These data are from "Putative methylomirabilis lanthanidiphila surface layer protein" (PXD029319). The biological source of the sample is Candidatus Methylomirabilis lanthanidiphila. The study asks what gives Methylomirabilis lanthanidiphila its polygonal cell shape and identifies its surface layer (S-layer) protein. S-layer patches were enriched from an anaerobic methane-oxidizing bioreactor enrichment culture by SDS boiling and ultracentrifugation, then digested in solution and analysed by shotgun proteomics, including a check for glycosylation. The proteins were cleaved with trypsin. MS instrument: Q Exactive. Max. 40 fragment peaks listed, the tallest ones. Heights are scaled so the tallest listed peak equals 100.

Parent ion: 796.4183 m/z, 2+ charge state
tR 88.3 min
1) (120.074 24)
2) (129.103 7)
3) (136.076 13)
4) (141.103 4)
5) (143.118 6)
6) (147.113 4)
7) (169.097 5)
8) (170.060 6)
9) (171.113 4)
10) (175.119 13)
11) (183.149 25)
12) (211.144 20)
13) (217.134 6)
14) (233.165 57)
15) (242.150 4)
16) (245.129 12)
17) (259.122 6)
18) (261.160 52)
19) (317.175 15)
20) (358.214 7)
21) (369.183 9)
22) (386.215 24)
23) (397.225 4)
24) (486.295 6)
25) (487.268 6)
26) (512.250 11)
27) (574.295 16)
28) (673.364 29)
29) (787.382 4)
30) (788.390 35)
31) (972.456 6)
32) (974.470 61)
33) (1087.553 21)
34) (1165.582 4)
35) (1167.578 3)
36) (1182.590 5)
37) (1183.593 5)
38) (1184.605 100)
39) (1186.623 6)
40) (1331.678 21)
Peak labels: 175.119 y1; 386.215 y3; 574.295 y5; 673.364 y6; 788.390 y7; 974.470 y8; 1087.553 y9; 1184.605 y10; 1331.678 y11; 261.160 b2; 1167.578 y10-NH3; 233.165 a2; 183.149 int. PL-CO; 211.144 int. PL; 217.134 int. FP-CO; 245.129 int. FP; 358.214 int. FPL; 397.225 int. PLW; 512.250 int. PLWD
Peptide: LFFPLWDVSTPNR
Probability: 99%
Elemental formula: C77H110N18O19
Precursor mass error: +1.6 ppm
Matched intensity: 78%
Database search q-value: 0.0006
Source protein: Uncharacterized protein (MELA_02082, A0A564ZLG0)
Residues: 33-45
Measured neutral mass: 1590.822 Da